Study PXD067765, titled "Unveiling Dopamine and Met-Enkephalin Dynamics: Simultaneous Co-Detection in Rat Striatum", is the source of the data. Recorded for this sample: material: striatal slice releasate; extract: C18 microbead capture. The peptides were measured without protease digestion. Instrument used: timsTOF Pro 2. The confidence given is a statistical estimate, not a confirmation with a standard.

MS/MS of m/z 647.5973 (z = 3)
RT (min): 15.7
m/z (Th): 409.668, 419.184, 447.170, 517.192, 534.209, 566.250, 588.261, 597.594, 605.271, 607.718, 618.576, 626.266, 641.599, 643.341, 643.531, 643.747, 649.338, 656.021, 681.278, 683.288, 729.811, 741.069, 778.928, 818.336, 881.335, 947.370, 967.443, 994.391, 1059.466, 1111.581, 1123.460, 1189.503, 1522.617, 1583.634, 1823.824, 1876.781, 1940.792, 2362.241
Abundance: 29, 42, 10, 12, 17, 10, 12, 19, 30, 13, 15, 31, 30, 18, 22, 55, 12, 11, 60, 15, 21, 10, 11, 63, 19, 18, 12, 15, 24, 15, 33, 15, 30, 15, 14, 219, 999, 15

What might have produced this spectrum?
{"[Acetyl]-SFGRDM[Oxidation]ELEHFDERD": "99%"}

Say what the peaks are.
409.668,y6^2
419.184,y3
517.192,y4-NH3
534.209,y4
605.271,b5
626.266,prec-CH4SO^3
641.599,prec-H2O^3
681.278,y5
818.336,y6
881.335,b7
947.370,y7
1059.466,b9-CH4SO
1123.460,b9
1189.503,y9
1522.617,b12
1940.792,prec

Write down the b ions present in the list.
b5, b7, b9 and b12.

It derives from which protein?
RCG50095 (rCG_50095, A6JVF0), residues 2 to 16.

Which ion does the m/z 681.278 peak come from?
m/z 681.278 is identified as y5, representing the last 5 residues (FDERD), charge 1+.